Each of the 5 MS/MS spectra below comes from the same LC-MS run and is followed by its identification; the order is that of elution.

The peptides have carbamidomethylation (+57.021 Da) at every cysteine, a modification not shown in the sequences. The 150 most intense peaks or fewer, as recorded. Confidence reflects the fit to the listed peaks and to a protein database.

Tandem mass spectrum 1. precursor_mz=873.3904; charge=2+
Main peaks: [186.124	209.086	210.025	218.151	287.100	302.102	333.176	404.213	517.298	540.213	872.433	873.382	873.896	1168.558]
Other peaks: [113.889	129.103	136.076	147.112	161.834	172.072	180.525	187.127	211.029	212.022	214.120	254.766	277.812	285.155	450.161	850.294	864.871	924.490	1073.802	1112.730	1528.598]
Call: NGDYQEDGHNVLADAK (prob. 0.99)
Chemical formula: C72H108N22O29
Share of listed intensity explained: 32%
Peak annotations: 147.112 [y1], 218.151 [y2], 333.176 [y3], 404.213 [y4], 517.298 [y5], 924.490 [y9], 1168.558 [y11], 172.072 [b2], 287.100 [b3], 450.161 [b4], 129.103 [y1-18], 864.871 [precursor-17^2], 136.076 [imm(Y)]

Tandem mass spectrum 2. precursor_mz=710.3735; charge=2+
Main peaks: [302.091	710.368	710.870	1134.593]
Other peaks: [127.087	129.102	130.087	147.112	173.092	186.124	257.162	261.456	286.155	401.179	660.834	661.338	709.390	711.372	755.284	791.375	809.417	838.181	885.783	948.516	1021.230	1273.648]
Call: VWDAYRPVSAQK (prob. 0.99)
Chemical formula: C65H98N18O18
Share of listed intensity explained: 71%
Peak annotations: 147.112 [y1], 948.516 [y8], 1134.593 [y10], 660.834 [y11^2], 286.155 [b2], 401.179 [b3], 791.375 [b6], 1273.648 [b11], 129.102 [y1-18], 130.087 [y1-17], 257.162 [y2-18], 710.368 [precursor^2], 661.338 [y11^2 iso1], 710.870 [precursor^2 iso1], 711.372 [precursor^2 iso2]

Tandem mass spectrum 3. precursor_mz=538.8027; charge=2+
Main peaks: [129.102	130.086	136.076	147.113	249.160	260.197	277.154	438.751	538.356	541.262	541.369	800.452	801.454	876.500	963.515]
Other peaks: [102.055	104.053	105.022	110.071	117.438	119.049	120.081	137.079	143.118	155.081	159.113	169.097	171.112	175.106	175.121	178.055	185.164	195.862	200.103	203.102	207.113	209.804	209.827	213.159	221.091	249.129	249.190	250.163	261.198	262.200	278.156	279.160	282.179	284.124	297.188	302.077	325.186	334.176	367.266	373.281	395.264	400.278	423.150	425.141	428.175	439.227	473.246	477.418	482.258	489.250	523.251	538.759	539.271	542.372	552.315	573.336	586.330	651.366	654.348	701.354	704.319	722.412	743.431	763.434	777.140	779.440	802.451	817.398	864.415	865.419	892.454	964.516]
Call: SIPGGEYILK (prob. 0.98)
Chemical formula: C50H81N11O15
Share of listed intensity explained: 31%
Peak annotations: 147.113 [y1], 260.197 [y2], 373.281 [y3], 722.412 [y6], 779.440 [y7], 876.500 [y8], 438.751 [y8^2], 541.262 [b6], 704.319 [b7], 817.398 [b8], 129.102 [y1-18], 130.086 [y1-17], 523.251 [b6-18], 325.186 [internal IPGG], 102.055 [imm(E)], 136.076 [imm(Y)], 137.079 [imm(Y) iso1], 261.198 [y2 iso1]

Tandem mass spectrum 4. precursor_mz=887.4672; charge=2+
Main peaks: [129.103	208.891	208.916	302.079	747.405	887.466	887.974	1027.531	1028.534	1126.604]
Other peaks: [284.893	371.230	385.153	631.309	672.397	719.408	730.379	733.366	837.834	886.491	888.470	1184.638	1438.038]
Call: KIENYVPEEPIESVK (prob. 0.90)
Chemical formula: C80H128N18O27
Share of listed intensity explained: 75%
Peak annotations: 672.397 [y6], 1027.531 [y9], 1126.604 [y10], 371.230 [b3], 747.405 [b6], 129.103 [y1-18], 631.309 [b5-17], 730.379 [b6-17], 719.408 [a6], 887.466 [precursor^2], 887.974 [precursor^2 iso1], 888.470 [precursor^2 iso2], 1028.534 [y9 iso1]

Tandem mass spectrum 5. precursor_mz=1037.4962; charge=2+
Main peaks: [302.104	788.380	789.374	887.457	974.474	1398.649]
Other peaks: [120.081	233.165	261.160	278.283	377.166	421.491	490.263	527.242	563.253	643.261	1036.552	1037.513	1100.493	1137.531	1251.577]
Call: IFTANEFNYSVPSNIDDK (prob. 0.90)
Chemical formula: C93H136N22O32
Share of listed intensity explained: 75%
Peak annotations: 377.166 [y3], 788.380 [y7], 887.457 [y8], 974.474 [y9], 1137.531 [y10], 1251.577 [y11], 1398.649 [y12], 261.160 [b2], 1100.493 [b9], 233.165 [a2], 527.242 [internal PSNID], 120.081 [imm(F)]

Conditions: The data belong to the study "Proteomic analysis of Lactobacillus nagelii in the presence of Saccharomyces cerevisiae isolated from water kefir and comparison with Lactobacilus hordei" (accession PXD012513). Experimental condition: organism: Liquorilactobacillus hordei; strain: TMW 1.1822; material: whole culture cells; treatment: none (single culture); time: 10 hour; medium: water kefir medium. The peptides result from digestion with trypsin. The fragmentation method was HCD, and the measurements were made on Q Exactive HF.